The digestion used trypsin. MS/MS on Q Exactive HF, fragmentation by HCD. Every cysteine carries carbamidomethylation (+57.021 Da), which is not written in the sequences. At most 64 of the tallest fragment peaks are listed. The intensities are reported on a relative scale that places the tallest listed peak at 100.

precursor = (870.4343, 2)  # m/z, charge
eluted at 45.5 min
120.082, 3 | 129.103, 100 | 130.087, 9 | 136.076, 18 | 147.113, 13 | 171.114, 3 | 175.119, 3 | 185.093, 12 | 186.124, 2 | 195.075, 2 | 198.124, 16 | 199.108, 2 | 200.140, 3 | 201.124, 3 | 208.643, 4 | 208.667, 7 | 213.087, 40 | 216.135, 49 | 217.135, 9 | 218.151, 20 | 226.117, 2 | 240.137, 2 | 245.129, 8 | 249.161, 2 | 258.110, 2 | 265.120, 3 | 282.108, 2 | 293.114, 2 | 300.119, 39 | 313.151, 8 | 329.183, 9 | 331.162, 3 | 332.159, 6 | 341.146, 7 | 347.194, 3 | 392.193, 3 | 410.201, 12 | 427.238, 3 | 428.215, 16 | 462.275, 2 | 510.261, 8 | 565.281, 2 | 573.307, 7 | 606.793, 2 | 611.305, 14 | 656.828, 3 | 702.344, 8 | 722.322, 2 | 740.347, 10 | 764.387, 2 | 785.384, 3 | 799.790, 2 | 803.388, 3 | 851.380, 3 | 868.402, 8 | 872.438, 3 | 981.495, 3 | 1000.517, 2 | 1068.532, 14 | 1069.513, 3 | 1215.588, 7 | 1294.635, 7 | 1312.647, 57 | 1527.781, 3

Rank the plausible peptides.
PDSKPFSLQETYEAK [confident, 99%]

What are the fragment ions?
* 147.113 = y(1)
* 218.151 = y(2)
* 347.194 = y(3)
* 510.261 = y(4)
* 611.305 = y(5)
* 740.347 = y(6)
* 868.402 = y(7)
* 981.495 = y(8)
* 1068.532 = y(9)
* 1215.588 = y(10)
* 1312.647 = y(11)
* 656.828 = y(11)²⁺
* 1527.781 = y(13)
* 764.387 = y(13)²⁺
* 213.087 = b(2)
* 300.119 = b(3)
* 428.215 = b(4)
* 1000.517 = b(9)
* 565.281 = b(10)²⁺
* 129.103 = y(1)-H2O
* 130.087 = y(1)-NH3
* 200.140 = y(2)-H2O
* 201.124 = y(2)-NH3
* 329.183 = y(3)-H2O
* 851.380 = y(7)-NH3
* 1294.635 = y(11)-H2O
* 195.075 = b(2)-H2O
* 282.108 = b(3)-H2O
* 410.201 = b(4)-H2O
* 606.793 = b(11)-H2O²⁺
* 185.093 = a(2)
* 198.124 = internal SK-H2O
* 216.135 = internal SK
* 217.135 = internal PF-CO
* 245.129 = internal PF
* 258.110 = internal QE
* 265.120 = internal TY
* 293.114 = internal YE
* 313.151 = internal DSK-H2O
* 331.162 = internal DSK
* 332.159 = internal PFS
* 573.307 = internal PFSLQ
* 702.344 = internal PFSLQE
* 120.082 = imm(F)
* 136.076 = imm(Y)